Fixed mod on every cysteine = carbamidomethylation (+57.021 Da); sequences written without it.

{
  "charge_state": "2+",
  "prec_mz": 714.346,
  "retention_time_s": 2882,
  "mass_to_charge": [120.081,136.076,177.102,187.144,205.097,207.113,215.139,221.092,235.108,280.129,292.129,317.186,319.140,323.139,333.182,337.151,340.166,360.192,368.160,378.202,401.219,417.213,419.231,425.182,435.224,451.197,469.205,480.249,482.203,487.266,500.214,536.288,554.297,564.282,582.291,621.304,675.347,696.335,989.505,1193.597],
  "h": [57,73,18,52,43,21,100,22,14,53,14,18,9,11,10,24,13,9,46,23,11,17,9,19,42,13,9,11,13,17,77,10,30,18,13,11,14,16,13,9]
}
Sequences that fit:
- AYGFSQVTSPWGK - strong
Molecular formula: C67H94N16O19 | Calculated monoisotopic mass: 1426.6881 Da | Share of listed intensity explained: 28% | Bonds covered: 5 of 12 | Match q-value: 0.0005 | Order taken from the database: A1-Y2, S5-V7, T8-S9, P10-K13
Fragment annotation:
  136.08 immonium Y
  120.08 immonium F
  368.16 internal-YGF
  207.11 a2+
  487.27 y4+
  235.11 b2+
  292.13 b3+
  675.35 y6+
  989.51 y9+
  1193.60 y11+

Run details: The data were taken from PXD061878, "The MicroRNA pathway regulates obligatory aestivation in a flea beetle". The sample was sourced from Psylliodes chrysocephalus. Sample details: material: whole body, adult females (pool of 4). The digesting enzyme was trypsin. The mass spectrometer used was Q Exactive, with HCD as the fragmentation method.